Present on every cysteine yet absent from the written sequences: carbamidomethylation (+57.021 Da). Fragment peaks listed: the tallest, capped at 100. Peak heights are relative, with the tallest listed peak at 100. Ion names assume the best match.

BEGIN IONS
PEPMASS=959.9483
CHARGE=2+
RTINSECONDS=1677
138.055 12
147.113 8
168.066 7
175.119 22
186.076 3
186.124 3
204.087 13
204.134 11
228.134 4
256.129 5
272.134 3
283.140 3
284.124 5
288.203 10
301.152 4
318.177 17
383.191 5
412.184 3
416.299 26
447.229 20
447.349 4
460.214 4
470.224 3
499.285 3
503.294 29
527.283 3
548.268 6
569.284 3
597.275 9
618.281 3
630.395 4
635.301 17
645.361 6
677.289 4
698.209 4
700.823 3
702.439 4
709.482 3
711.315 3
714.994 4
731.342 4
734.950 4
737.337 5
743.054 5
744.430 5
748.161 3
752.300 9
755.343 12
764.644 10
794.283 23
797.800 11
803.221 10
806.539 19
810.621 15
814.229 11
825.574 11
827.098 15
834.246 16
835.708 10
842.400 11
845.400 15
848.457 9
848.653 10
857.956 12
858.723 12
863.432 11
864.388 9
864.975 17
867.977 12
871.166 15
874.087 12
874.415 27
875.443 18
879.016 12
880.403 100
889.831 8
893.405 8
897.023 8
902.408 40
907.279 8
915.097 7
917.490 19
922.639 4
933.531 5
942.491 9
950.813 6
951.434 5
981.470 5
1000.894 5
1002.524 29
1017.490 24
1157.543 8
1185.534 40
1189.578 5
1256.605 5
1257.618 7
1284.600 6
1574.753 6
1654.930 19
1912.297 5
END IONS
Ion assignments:
147.113  y1
204.134  y2
318.177  y3
548.268  y5
635.301  y6
1017.490  y10
272.134  b2
460.214  b4
597.275  b5
755.343  b7
902.408  b8
1185.534  b11
1284.600  b12
186.124  y2-H2O
301.152  y3-NH3
618.281  y6-NH3
845.400  y8-H2O
737.337  b7-H2O
874.415  a8
1256.605  a12
951.434  parent-NH3++
284.124  internal PGE
383.191  internal PGEV
470.224  internal PGEVS
1257.618  a12 isotope
Hits:
- RDSTHGTFPGEVSTENGK	99%
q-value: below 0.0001 | Neutral mass: 1917.882 Da

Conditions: Sample source (organism): Schistosoma mansoni. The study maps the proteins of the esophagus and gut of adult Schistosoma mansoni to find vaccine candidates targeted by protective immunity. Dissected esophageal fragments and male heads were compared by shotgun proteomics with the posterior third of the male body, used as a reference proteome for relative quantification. Conditions of this sample: material: male head; time: adult, 45 days after mouse infection; sex: male. Proteolysis was carried out with trypsin.